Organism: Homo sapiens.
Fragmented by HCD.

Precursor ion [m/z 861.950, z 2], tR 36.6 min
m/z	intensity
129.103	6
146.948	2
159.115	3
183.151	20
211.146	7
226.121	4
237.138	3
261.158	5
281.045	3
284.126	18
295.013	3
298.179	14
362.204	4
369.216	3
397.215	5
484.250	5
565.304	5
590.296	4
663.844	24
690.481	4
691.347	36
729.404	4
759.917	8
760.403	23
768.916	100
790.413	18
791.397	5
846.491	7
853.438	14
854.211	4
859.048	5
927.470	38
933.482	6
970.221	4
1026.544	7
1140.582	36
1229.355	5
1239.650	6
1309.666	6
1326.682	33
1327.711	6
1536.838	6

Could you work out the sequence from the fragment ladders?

The uncharged mass of the precursor at m/z 861.950 (2+) is 1721.885 Da.

Reading from the C-terminal end, the y series starts at water plus a proton (19.018):
y2 261.158: +242.140 = a gap consistent with E + L/I, or K + N
y3 362.204: +101.046 = T
y5 590.296: +228.092 = a gap consistent with D + L/I, or E + V, or M + P, or N + N
y6 691.347: +101.051 = T
y7 790.413: +99.066 = V
y8 927.470: +137.057 = H
y9 1026.544: +99.074 = V
y10 1140.582: +114.038 = N
y11 1239.650: +99.068 = V
y12 1326.682: +87.032 = S
y14 1536.838: +210.156 = a gap consistent with L/I + P
Last y ion to MH+: 186.05 = a gap consistent with A + D, or E + G

b series, reading in from the N-terminus, initial value a proton (1.007):
b ion 284.126: +283.119 = a gap consistent with P + W
b ion 397.215: +113.089 = L/I
b ion 484.250: +87.035 = S
b ion 933.482: +449.232 = an unresolved gap

Joining the ladders at b 284.126 and y 1536.838: 97.06 = P

Together the steps give [gap 186.05]PLSVNVHVT[gap 228.092]T[gap 242.140], with each open stretch written as its mass. L = Leu or Ile.

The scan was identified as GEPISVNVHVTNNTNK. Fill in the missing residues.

The gap of 186.05 is GE, calculated 186.064.
The gap of 228.092 is NN, calculated 228.086.
The gap of 242.140 is NK, calculated 242.138.
The whole peptide comes to 1721.870 Da, against 1721.885 measured.

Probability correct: 0.99
Peak labels: y1-H2O 129.103 | internal PI-CO 183.151 | internal PI 211.146 | internal VH 237.138 | y2 261.158 | b3 284.126 | internal PIS 298.179 | y3 362.204 | a4 369.216 | b4 397.215 | b5 484.250 | b6-H2O 565.304 | y5 590.296 | y12++ 663.844 | y6 691.347 | y14-H2O++ 759.917 | y14-NH3++ 760.403 | y14++ 768.916 | y7 790.413 | p-NH3++ 853.438 | y8 927.470 | b9 933.482 | y9 1026.544 | y10 1140.582 | y11 1239.650 | y12-NH3 1309.666 | y12 1326.682 | y14 1536.838